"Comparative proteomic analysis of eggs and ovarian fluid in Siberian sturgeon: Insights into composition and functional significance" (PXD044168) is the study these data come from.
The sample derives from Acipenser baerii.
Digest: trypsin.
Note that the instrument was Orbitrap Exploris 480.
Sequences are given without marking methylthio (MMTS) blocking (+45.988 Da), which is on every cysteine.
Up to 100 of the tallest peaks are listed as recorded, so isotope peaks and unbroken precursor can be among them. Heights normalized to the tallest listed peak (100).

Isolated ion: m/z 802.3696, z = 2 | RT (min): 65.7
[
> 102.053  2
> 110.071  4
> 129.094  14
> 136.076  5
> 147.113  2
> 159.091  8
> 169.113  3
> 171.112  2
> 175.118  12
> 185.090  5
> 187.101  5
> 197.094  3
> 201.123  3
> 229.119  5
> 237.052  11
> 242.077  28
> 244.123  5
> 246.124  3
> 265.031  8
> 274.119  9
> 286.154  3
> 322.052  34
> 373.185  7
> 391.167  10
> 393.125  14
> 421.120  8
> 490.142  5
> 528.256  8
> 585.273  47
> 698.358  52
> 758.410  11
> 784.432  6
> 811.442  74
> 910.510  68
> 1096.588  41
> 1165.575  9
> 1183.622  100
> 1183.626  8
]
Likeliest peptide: DCGVSWVILGHSER
Confidence: 0.99
Modified residues: only the fixed ones
Calculated monoisotopic mass: 1602.7283 Da
Explained intensity: 79%
Cleavages seen: 10 of 13
Measured neutral mass: 1602.725 Da
Residues the ladder does not order: D1-C2, H11-E13
Peak identities:
mz,ion
110.07,imm(H)
159.09,imm(W)
171.11,int LG
175.12,y1
246.12,int SW-CO
265.03,b2
274.12,int SW
286.15,y2-H2O
322.05,b3
373.19,y3-H2O
393.13,a4
421.12,b4
490.14,b5-H2O
528.26,y4
585.27,y5
698.36,y6
811.44,y7
910.51,y8
1096.59,y9
1183.62,y10